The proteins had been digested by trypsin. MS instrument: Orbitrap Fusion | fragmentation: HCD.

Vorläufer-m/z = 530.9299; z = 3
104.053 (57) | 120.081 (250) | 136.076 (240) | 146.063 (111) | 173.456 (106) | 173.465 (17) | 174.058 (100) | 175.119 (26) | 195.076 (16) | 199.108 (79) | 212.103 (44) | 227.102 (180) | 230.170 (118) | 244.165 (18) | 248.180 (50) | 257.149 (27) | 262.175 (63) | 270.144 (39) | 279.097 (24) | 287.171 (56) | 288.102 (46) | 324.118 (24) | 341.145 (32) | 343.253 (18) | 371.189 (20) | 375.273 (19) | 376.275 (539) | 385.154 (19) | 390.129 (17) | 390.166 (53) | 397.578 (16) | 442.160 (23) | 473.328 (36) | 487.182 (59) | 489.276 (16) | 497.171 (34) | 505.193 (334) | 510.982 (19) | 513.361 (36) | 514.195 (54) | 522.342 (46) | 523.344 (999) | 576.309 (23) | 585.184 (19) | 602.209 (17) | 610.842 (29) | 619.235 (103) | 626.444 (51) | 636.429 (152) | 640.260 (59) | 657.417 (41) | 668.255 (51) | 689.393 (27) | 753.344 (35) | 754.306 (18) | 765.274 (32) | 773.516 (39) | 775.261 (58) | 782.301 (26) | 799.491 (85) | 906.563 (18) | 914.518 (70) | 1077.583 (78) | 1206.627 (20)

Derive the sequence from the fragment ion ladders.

The precursor ion (m/z 530.9299, charge 3+) has a neutral mass of 1589.768 Da.

From the C-terminus, the y series, with water plus one proton (19.018) as its origin:
y1 376.275: +357.257 = K(+229.16)
y2 523.344: +147.069 = F
y3 636.429: +113.085 = L/I
y4 799.491: +163.062 = Y
y5 914.518: +115.027 = D
y6 1077.583: +163.065 = Y
y7 1206.627: +129.044 = E
Last y ion to whole peptide (MH+): 384.15 = a gap, left open

b ladder from the N-terminus, baseline proton = 1.007:
b1 174.058: +173.051 = M with the terminal +42.01
b2 288.102: +114.044 = N
b3 385.154: +97.052 = P
b4 514.195: +129.041 = E

Match = [Acetyl]-MNPEYDYLFK[TMT6plex], mass (calc.) = 1589.764 Da. The masses do not tell L from I, so that choice is not read from the ladders.

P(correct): 99%
Fragment matches:
  376.275 y1
  523.344 y2
  262.175 y2^2
  636.429 y3
  799.491 y4
  914.518 y5
  1077.583 y6
  1206.627 y7
  174.058 b1
  288.102 b2
  385.154 b3
  514.195 b4
  497.171 b4-NH3
  775.261 b6-NH3
  146.063 a1
  199.108 int PE-CO
  212.103 int NP
  227.102 int PE
  279.097 int YD
  341.145 int NPE
  390.166 int PEY
  442.160 int YDY
  505.193 int PEYD
  668.255 int PEYDY
  104.053 immonium M
  120.081 immonium F
  136.076 immonium Y
  230.170 whole tag